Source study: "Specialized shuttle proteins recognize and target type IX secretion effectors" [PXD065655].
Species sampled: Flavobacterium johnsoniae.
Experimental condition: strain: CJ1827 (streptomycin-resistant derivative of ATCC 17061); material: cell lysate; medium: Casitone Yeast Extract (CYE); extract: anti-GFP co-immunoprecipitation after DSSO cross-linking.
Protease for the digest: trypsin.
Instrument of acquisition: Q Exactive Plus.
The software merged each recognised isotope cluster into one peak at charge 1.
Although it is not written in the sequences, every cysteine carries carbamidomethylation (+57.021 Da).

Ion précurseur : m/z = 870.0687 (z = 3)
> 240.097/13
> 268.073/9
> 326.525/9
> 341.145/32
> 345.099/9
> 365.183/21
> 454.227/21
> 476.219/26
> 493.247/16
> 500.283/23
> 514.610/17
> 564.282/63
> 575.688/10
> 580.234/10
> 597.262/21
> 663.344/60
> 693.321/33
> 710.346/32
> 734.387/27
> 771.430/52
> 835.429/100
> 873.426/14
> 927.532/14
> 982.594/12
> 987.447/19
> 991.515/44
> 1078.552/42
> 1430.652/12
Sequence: QQPDQIYNGANDDASGVTAVAQM(ox)AK - almost certain
Formula: C107H170N32O42S; Theoretical neutral mass: 2607.1871 Da; Error: -1.1 ppm; Explained intensity: 88%; Source protein: Peptidase family M28 (SAMN05444388_103440, A0A1M5LFZ9); Location: 135-159; Observed mass: 2607.184 Da; Residues whose order the peaks leave open: Q1-Q5, G9-A14, G16-V17, M23-K25
Fragment ions:
> 240.097/13 b2-NH3+
> 268.073/9 none
> 326.525/9 none
> 341.145/32 internal QPD
> 345.099/9 none
> 365.183/21 y3+
> 454.227/21 internal PDQI
> 476.219/26 y4-NH3+
> 493.247/16 y4+
> 500.283/23 y5-CH4SO+
> 514.610/17 none
> 564.282/63 y5+
> 575.688/10 none
> 580.234/10 b5-NH3+
> 597.262/21 b5+
> 663.344/60 y6+
> 693.321/33 b6-NH3+
> 710.346/32 b6+
> 734.387/27 y7+
> 771.430/52 y8-CH4SO+
> 835.429/100 y8+
> 873.426/14 b7+
> 927.532/14 none
> 982.594/12 none
> 987.447/19 b8+
> 991.515/44 y10+
> 1078.552/42 y11+
> 1430.652/12 none